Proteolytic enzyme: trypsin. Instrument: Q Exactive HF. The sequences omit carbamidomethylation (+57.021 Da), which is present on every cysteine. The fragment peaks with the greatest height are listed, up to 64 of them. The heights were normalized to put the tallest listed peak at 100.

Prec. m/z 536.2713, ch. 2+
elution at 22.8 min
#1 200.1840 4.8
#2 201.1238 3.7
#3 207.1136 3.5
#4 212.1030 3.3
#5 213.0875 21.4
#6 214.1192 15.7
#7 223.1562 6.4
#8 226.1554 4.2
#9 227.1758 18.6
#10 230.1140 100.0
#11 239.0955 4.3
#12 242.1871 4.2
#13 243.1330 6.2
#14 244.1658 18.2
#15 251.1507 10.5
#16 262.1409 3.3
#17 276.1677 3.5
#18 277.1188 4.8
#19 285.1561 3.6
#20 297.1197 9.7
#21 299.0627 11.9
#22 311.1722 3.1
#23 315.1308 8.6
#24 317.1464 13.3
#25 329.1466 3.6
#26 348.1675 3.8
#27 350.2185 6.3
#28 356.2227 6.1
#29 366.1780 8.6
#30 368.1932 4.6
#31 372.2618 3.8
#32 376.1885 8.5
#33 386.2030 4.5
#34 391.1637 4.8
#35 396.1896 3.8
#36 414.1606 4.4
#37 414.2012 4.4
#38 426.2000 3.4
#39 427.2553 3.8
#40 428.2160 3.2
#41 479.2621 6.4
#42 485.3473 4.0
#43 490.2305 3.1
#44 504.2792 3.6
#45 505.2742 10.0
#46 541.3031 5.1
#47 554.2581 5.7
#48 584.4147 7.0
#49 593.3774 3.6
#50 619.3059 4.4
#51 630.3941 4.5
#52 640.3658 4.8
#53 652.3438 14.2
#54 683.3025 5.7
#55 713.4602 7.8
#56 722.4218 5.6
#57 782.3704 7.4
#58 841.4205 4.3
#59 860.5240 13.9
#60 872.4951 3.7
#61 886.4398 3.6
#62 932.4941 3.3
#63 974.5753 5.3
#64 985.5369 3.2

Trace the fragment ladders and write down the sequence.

For precursor m/z 536.2713 and charge 2+: neutral mass 1070.528 Da.

Stepping through the b ions from the N-terminus, beginning from a proton (1.007):
b2 227.1758: +226.1685 = tentatively L/I + L/I
b3 356.2227: +129.0469 = E
b4 427.2553: +71.0326 = A
b5 541.3031: +114.0478 = N
b6 640.3658: +99.0627 = V
From the last b ion up to MH+ less water: 413.16 = an unassigned stretch

These steps get as far as <226.1685>EANV<413.16>, leaving the gaps open.

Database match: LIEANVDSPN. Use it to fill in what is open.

226.1685 = LI (calculated 226.168)
413.16 = DSPN (calculated 413.155)
Calculated mass 1070.524 Da; observed 1070.528 Da.

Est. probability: 99%
Assignments: y2-H2O 212.1030; y2-NH3 213.0875; b2 227.1758; y2 230.1140; internal ANV 285.1561; internal EAN-H2O 297.1197; internal EAN 315.1308; y3 317.1464; internal NVD 329.1466; b3 356.2227; y4-H2O 414.1606; internal EANV 414.2012; b4 427.2553; internal IEAN 428.2160; b5 541.3031; b6 640.3658